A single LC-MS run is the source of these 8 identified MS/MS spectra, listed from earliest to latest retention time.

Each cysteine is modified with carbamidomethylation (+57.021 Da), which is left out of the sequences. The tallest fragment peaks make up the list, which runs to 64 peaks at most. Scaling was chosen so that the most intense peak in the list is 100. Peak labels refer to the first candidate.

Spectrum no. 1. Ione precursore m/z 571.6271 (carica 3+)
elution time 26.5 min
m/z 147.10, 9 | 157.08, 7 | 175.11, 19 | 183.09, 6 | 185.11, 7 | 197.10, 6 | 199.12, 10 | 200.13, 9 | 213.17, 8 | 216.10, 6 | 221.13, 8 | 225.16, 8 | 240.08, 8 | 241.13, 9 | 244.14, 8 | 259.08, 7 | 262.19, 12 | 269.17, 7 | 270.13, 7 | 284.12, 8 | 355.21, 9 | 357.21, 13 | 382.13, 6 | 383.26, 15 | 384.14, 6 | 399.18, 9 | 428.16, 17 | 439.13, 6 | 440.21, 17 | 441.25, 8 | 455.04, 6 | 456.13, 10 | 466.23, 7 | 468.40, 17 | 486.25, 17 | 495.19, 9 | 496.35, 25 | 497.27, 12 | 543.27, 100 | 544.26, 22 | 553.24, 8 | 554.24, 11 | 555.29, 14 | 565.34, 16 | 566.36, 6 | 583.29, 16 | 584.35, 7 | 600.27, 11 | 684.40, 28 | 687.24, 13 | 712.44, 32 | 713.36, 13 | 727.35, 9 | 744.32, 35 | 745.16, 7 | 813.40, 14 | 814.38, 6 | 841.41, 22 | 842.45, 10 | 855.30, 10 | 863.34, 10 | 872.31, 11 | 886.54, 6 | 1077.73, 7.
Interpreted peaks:
  175.11 y1 +R
  262.19 y2 +S
  399.18 y3 +H
  486.25 y4 +S
  600.27 y5 +N
  687.24 y6 +S
  744.32 y7 +G
  872.31 y8 +Q
  270.13 b2 +RI
  383.26 b3 +I
  496.35 b4 +I
  712.44 b6 +SE
  357.21 b6(2+)
  841.41 b7 +E
  157.08 y1-H2O
  382.13 y3-NH3
  855.30 y8-NH3
  565.34 b5-H2O
  355.21 a3
  468.40 a4
  684.40 a6
  583.29 b5 or y5-NH3
  713.36 b6 isotope
  745.16 y7 isotope
  842.45 b7 isotope
Peptide: RIIISEEQGSNSHSR (prob. 0.99)
From protein: Polyphosphate kinase (ppk, P0A7B2)

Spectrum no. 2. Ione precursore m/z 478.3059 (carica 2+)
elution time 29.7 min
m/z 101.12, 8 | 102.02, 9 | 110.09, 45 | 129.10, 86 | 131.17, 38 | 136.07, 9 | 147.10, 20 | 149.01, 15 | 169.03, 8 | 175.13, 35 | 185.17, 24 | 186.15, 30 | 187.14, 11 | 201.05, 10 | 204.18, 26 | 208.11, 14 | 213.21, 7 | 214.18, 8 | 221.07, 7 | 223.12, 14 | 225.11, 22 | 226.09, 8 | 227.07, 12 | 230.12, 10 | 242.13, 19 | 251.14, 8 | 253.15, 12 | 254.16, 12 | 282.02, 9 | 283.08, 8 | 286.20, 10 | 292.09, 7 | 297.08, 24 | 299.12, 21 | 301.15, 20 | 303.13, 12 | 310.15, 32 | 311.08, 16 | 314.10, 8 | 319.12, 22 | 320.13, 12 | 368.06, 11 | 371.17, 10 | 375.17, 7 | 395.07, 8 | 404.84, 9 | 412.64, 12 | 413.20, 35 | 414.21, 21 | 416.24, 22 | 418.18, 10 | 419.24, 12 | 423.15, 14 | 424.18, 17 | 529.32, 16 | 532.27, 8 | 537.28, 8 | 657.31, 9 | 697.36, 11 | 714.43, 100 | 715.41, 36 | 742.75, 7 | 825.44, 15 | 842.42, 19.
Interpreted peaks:
  175.13 y1 +R
  303.13 y2 +K
  416.24 y3 +L
  529.32 y4 +I
  657.31 y5 +Q
  714.43 y6 +G
  842.42 y7 +Q
  242.13 b2 +LQ
  299.12 b3 +G
  697.36 y6-NH3
  825.44 y7-NH3
  225.11 b2-NH3
  282.02 b3-NH3
  214.18 a2
  715.41 y6 isotope
Peptide: LQGQILKR (prob. 0.99)
From protein: 5-oxoprolinase subunit C (pxpC, P75745)

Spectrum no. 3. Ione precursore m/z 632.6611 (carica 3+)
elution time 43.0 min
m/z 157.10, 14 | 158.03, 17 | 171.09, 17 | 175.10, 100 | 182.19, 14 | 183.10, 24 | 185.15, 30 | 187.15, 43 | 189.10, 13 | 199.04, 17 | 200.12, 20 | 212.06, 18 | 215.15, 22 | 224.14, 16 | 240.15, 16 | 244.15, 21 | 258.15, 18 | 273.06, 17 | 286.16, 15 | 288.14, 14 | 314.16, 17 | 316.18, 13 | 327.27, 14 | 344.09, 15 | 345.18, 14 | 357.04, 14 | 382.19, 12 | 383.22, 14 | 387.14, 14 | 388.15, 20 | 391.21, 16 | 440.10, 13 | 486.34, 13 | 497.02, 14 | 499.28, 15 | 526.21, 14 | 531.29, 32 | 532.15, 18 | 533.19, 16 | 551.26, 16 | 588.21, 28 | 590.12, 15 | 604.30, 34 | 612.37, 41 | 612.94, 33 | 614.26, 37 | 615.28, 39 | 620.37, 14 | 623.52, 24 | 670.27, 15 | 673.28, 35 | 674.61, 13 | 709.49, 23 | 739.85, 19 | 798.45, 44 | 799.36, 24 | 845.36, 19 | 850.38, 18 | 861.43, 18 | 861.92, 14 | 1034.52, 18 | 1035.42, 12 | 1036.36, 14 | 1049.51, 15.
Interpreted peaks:
  175.10 y1 +R
  531.29 y4 +LQD
  588.21 y5 +G
  798.45 y7 +PL
  526.21 y9(2+) +PR
  612.37 y11(2+) +TA
  288.14 b3 +ESA
  673.28 b6 +NRD
  845.36 b8 +TA
  739.85 b14(2+)
  861.43 b16(2+) +QD
  157.10 y1-H2O
  273.06 y2-NH3
  1034.52 y9-NH3
  199.04 b2-H2O
  189.10 a2
  799.36 y7 isotope
  1035.42 y9-NH3 isotope
Peptide: ESANRDTAPRPLGLQDR (prob. 0.99)
From protein: High-affinity choline transport protein (betT, P0ABD0)

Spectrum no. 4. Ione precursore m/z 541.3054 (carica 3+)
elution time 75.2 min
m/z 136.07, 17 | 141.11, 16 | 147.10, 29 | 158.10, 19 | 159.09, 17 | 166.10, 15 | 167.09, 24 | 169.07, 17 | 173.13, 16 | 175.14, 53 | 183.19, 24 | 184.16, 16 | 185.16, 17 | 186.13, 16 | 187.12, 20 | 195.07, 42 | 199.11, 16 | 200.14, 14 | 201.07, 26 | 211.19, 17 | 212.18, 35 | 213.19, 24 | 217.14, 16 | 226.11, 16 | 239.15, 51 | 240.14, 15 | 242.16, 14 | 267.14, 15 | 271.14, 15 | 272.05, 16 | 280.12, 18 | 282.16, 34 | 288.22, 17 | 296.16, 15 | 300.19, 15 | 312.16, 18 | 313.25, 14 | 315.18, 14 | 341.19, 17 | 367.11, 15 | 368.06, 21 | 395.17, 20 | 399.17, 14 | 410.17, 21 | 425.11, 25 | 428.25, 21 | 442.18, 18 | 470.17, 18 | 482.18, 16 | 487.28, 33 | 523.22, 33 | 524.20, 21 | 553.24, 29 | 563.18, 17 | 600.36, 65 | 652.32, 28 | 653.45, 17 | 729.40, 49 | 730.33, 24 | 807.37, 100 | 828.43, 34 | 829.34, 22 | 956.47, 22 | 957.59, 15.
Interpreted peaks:
  175.14 y1 +R
  288.22 y2 +L
  487.28 y4 +AQ
  600.36 y5 +L
  729.40 y6 +E
  828.43 y7 +V
  956.47 y8 +Q
  239.15 b2 +TH
  368.06 b3 +E
  425.11 b4 +G
  553.24 b5 +K
  158.10 y1-NH3
  271.14 y2-NH3
  399.17 y3-NH3
  211.19 a2
  730.33 y6 isotope
  829.34 y7 isotope
  957.59 y8 isotope
Peptide: THEGKLQVELAQLR (prob. 0.99)
From protein: GTPase HflX (hflX, P25519)

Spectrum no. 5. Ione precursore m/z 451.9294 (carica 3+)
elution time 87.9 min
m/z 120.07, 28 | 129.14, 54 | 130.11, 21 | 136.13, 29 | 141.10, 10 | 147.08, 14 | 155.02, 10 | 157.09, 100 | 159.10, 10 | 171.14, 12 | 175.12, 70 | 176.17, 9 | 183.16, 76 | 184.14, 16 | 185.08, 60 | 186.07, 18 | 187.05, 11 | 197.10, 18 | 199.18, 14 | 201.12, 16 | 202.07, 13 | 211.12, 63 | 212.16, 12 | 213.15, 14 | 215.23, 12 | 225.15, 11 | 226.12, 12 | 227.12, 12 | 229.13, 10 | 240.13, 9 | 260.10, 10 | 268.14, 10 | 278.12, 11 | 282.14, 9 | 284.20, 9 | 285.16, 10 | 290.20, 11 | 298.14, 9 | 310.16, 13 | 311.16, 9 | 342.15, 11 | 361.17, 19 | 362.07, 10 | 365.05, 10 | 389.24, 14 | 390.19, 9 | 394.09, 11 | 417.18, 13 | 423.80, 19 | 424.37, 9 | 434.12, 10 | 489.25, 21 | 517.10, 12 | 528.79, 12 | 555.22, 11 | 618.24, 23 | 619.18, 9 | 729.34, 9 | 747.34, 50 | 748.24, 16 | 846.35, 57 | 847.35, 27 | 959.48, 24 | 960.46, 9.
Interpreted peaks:
  175.12 y1 +R
  290.20 y2 +D
  361.17 y3 +A
  489.25 y4 +K
  618.24 y5 +E
  747.34 y6 +E
  846.35 y7 +V
  423.80 y7(2+)
  959.48 y8 +L
  528.79 y9(2+) +P
  185.08 b2 +AL
  298.14 b3 +L
  157.09 a2 or y1-H2O
  619.18 y5 isotope
  748.24 y6 isotope
  847.35 y7 isotope
  960.46 y8 isotope
Peptide: ALLPLVEEKADR (prob. 0.99)
From protein: Pyruvate dehydrogenase [ubiquinone] (poxB, P07003)

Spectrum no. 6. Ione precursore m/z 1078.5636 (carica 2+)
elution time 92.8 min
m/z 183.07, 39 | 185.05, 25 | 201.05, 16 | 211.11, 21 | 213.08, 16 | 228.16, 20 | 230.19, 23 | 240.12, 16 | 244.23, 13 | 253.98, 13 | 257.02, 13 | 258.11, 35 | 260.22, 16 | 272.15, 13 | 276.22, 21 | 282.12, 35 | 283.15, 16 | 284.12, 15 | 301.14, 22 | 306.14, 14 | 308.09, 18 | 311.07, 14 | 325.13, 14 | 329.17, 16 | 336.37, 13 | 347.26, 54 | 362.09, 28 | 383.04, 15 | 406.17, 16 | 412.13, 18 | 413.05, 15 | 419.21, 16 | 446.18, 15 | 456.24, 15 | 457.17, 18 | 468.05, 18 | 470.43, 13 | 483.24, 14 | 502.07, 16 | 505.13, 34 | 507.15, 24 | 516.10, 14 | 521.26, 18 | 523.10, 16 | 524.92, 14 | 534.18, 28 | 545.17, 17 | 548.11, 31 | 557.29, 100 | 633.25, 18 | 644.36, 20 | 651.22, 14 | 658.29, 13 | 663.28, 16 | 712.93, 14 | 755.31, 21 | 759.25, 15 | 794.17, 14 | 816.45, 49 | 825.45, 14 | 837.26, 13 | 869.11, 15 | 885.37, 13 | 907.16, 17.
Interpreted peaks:
  276.22 y2 +EK
  347.26 y3 +A
  557.29 y5 +PL
  816.45 y8 +GTT
  230.19 b2 +TK
  885.37 b8
  329.17 y3-H2O
  213.08 b2-NH3
  658.29 b6 or y6
Peptide: TKDGQQLNLDNIGTTPLAEK (prob. 0.90)
From protein: Uncharacterized protein YjjA (yjjA, P18390)

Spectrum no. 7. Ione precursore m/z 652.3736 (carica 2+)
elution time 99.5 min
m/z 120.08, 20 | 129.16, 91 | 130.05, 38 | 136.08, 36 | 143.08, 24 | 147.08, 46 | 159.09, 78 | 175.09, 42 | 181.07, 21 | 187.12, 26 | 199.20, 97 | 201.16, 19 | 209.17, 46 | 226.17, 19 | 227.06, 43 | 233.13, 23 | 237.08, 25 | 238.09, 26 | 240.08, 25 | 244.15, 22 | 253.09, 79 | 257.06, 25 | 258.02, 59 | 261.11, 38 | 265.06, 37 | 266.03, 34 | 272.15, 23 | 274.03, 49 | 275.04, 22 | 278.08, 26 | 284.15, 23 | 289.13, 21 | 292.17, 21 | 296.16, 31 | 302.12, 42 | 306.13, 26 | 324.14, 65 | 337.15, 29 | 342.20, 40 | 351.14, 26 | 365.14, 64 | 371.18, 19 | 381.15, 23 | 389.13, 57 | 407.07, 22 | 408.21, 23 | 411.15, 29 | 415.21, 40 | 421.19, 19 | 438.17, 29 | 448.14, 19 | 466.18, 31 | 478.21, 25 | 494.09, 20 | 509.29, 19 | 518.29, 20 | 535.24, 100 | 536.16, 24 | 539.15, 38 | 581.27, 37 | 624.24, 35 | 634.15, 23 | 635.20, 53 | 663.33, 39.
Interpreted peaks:
  147.08 y1 +K
  438.17 y3 +YQ
  535.24 y4 +P
  663.33 y5 +K
  227.06 b2 +IL
  342.20 b3 +D
  421.19 y3-NH3
  209.17 b2-H2O
  324.14 b3-H2O
  199.20 a2
  136.08 immonium Y
  159.09 immonium W
  536.16 y4 isotope
Peptide: ILDWIKPYQK (prob. 0.99)
From protein: Acetyl-coenzyme A synthetase (acs, Q8X5T5)

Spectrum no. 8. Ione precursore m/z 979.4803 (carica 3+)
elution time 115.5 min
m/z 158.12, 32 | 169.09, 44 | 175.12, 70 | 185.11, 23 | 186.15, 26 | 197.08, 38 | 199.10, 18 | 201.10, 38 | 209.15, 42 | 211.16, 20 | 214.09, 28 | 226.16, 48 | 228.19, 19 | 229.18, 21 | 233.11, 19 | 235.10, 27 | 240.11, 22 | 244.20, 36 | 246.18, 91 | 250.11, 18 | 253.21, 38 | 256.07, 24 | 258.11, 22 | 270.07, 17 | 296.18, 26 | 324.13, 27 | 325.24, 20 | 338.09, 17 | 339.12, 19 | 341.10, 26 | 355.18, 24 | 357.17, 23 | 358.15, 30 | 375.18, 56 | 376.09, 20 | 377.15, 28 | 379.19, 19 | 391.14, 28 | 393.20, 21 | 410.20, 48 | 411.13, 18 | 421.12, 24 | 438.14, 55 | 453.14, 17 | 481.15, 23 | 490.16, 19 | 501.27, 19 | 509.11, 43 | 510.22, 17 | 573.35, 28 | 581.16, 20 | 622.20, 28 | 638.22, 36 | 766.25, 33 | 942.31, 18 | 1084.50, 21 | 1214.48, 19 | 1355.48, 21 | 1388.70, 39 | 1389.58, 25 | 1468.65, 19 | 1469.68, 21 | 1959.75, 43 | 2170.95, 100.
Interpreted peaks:
  175.12 y1 +R
  246.18 y2 +A
  375.18 y3 +E
  490.16 y4 +D
  2170.95 y20
  1214.48 y22(2+) +EQ
  186.15 b2 +NA
  438.14 b4 +DH
  509.11 b5 +A
  638.22 b6 +E
  766.25 b7 +Q
  228.19 y2-H2O
  229.18 y2-NH3
  357.17 y3-H2O
  358.15 y3-NH3
  1084.50 y10-NH3
  1468.65 y14-NH3
  169.09 b2-NH3
  421.12 b4-NH3
  158.12 a2
  481.15 a5
  376.09 y3 isotope
  510.22 b5 isotope
  1469.68 y14-NH3 isotope
Peptide: NADHAEQPVVNYLLAAEAAQQRGDEAR (prob. 0.90)
From protein: Protein HemY (hemY, P0ACB9)

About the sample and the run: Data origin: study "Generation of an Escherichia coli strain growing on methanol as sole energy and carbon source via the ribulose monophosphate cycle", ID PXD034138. The sample derives from Escherichia coli. The study compares the proteome of an ancestral methanol-dependent Escherichia coli strain (BW25113 ΔfrmA ΔtpiA expressing mdh, hps and phi) grown on methanol plus pyruvate with that of an evolved synthetic methylotroph grown on methanol alone. Five biological replicate cultures per strain were harvested at mid-exponential phase and analysed by label-free proteomics. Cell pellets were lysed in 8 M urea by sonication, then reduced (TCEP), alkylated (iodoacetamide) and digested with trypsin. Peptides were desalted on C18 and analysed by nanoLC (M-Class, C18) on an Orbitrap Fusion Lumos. Experimental condition: material: cells. Cleavage enzyme: trypsin. Data were collected on Orbitrap Fusion Lumos. Fragment masses are of low resolution, good to about 0.5 m/z.